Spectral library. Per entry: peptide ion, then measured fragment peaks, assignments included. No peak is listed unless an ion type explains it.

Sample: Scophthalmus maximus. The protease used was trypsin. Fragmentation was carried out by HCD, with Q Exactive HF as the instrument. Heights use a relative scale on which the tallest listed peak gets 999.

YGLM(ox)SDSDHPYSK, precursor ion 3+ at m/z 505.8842
136.076(999) [immonium Y] 129.102(333) [y1-H2O] 147.113(249) [y1] 110.071(227) [immonium H]
494.260(225) [y4] 591.739(177) [y10^2+] 143.117(149) [int GL-CO] 676.801(146) [y12^2+]
221.094(140) [b2] 234.146(115) [y2] 1035.455(104) [y9] 171.114(95) [int GL]
518.228(88) [y9^2+] 509.224(81) [y9-H2O^2+] 948.415(77) [y8] 631.323(73) [y5]
130.087(69) [y1-NH3] 193.099(67) [a2] 261.127(61) [int LM(ox)] 833.391(56) [y7]
559.745(56) [y10-CH4SO^2+] 199.110(53) [y3^2+]
Posterior probability: 99%

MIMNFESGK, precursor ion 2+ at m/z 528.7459
217.137(999) [a2] 812.361(723) [y7] 129.102(440) [y1-H2O] 147.113(304) [y1]
245.132(260) [b2] 681.315(253) [y6] 120.081(238) [immonium F] 189.087(193) [int ES-CO]
925.448(187) [y8] 217.081(163) [int ES] 291.167(154) [y3] 567.277(139) [y5]
130.086(123) [y1-NH3] 204.135(60) [y2] 420.211(46) [y4] 391.159(45) [int NFE]
Posterior probability: 99%

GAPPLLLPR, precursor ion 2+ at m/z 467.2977
403.268(999) [y7^2+] 708.476(354) [y6] 354.742(248) [y6^2+] 272.171(78) [y2]
611.424(78) [y5] 498.339(74) [y4] 805.530(71) [y7] 175.119(47) [y1]
385.254(42) [y3] 129.065(34) [b2] 183.149(33) [int PL-CO] 226.119(22) [b3]
211.144(22) [int PL] 255.146(14) [y2-NH3] 195.112(12) [int PP] 308.198(12) [int PPL]
Posterior probability: 99%

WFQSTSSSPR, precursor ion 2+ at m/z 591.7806
849.406(999) [y8] 721.345(742) [y7] 120.081(603) [immonium F] 306.160(455) [a2]
159.092(428) [immonium W] 996.473(380) [y9] 175.119(289) [y1] 634.318(200) [y6]
533.268(167) [y5] 832.375(164) [y8-NH3] 416.201(139) [y8-H2O^2+] 583.277(136) [precursor-H2O^2+ isotope]
359.199(124) [y3] 582.776(116) [precursor-H2O^2+] 334.152(112) [b2] 446.236(101) [y4]
Posterior probability: 99%

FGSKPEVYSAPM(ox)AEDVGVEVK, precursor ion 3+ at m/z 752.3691
595.293(999) [y11^2+] 1066.518(399) [b10] 136.075(304) [immonium Y] 1189.579(270) [y11]
745.400(266) [b7] 945.493(261) [y9] 129.102(217) [y1-H2O] 489.240(175) [b9-H2O^2+]
874.459(155) [y8] 245.095(151) [int PM(ox)] 1125.581(150) [y11-CH4SO] 147.112(137) [y1]
563.294(137) [y11-CH4SO^2+] 1048.509(136) [b10-H2O] 531.312(129) [y5] 1092.528(126) [y10]
246.182(115) [y2] 630.383(113) [y6] 995.479(106) [b9] 977.474(102) [b9-H2O]
120.081(100) [immonium F] 630.816(100) [y12^2+] 731.040(97) [precursor-CH4SO^3+] 375.222(76) [y3]
908.441(63) [b8] 130.086(58) [y1-NH3] 316.132(57) [int APM(ox)] 373.197(49) [b7^2+]
727.376(42) [b7-H2O] 629.296(40) [b6-NH3] 326.173(39) [int PEV]
Posterior probability: 99%